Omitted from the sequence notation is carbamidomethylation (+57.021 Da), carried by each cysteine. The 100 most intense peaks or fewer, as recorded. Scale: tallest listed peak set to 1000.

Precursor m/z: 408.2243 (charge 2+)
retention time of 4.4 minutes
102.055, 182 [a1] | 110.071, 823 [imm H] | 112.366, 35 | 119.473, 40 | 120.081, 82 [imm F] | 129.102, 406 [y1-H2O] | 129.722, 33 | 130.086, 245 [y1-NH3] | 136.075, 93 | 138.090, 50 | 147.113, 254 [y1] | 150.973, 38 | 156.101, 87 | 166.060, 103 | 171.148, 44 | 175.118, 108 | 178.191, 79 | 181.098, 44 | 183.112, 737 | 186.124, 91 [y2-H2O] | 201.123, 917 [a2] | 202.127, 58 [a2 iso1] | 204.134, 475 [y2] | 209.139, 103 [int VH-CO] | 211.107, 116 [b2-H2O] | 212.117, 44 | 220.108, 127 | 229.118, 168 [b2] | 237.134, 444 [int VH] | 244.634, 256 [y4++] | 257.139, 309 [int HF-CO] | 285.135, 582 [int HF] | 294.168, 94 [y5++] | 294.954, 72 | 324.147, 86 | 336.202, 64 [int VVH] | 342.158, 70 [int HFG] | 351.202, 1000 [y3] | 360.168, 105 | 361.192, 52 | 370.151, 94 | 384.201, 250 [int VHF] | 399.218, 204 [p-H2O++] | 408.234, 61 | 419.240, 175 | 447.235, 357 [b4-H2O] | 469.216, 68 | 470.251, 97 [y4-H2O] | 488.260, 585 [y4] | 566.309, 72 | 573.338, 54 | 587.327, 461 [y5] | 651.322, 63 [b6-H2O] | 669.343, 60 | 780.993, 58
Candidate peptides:
1. EVVHFGK - 0.98
Mods: none
Chemical formula: C38H58N10O10
Error: +0.4 ppm
Backbone bonds with an ion: 5 of 6
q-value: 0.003
Order not shown by the fragments: E1-V2

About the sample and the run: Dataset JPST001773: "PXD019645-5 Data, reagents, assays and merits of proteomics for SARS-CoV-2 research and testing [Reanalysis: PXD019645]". Proteolysis: trypsin. These spectra were measured on Orbitrap Fusion Lumos.